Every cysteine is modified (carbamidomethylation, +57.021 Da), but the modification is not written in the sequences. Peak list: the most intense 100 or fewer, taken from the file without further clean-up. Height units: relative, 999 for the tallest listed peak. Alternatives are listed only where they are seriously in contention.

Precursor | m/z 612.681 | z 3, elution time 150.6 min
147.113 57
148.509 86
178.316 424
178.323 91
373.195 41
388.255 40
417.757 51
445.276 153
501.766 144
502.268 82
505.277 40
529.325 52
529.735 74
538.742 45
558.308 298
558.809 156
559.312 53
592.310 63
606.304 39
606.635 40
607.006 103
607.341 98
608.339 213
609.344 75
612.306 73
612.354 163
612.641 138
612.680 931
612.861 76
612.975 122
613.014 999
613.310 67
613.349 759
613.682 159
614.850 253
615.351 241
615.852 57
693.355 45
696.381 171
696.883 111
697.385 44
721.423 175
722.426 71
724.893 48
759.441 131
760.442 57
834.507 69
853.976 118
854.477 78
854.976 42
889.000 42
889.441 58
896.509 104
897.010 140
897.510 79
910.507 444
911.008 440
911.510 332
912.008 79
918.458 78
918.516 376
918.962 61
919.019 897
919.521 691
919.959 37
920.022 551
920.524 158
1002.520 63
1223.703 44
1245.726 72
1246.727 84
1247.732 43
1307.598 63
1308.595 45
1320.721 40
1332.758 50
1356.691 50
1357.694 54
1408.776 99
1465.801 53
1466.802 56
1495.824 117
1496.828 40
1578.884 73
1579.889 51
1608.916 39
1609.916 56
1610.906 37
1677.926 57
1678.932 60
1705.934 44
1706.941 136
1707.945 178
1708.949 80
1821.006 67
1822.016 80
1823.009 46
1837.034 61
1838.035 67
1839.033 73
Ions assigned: y1 147.113, y3 388.255, y4 445.276, y5 608.339, y6 721.423, y7 834.507, y7²⁺ 417.757, z13 1332.758, z14 1495.824, z15 1608.916, b10 1002.520, c4 505.277, c5 592.310, c6 693.355, c12 1245.726, c13 1408.776, c14 1465.801, c15 1578.884, c16 1706.941, z14+H 1496.828, z15+H 1609.916, c16-H 1705.934, p-NH3³⁺ 607.006, p³⁺ 612.680, p²⁺ 918.516, p-NH3³⁺ 13C 607.341, y5 13C 609.344, p³⁺ 13C 613.014, p³⁺ 13C2 613.349, p³⁺ 13C3 613.682, y6 13C 722.426, c12 13C 1246.727, c12 13C2 1247.732, c14 13C 1466.802, c15 13C 1579.889, z15+H 13C 1610.906, c16 13C 1707.945, c16 13C2 1708.949
Shortlist: {"NPIYSTGVGLLLYGLQK": 0.99}
Molecular formula: C86H138N20O24 | Calculated mass: 1835.0193 Da | Intensity explained: 40% | Cleavages seen: 12 of 16 | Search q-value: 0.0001 | Precursor neutral mass: 1835.021 Da | Order not shown by the fragments: N1-P2, G7-L10

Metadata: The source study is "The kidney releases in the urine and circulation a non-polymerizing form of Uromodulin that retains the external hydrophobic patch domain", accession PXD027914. The study asks whether a non-polymerizing form of uromodulin that keeps the external hydrophobic patch (THP+EHP) exists in urine and serum. Uromodulin was immunoprecipitated from human urine (after removing polymerizing THP) or from serum and digested with trypsin or chymotrypsin to map its C terminus by LC-MS/MS with different fragmentation modes. Recorded for this sample: organism: Homo sapiens; method: Orbitrap Fusion Lumos, trypsin digest, EThcD. Proteolysis: trypsin. Fragmentation was done with EThcD.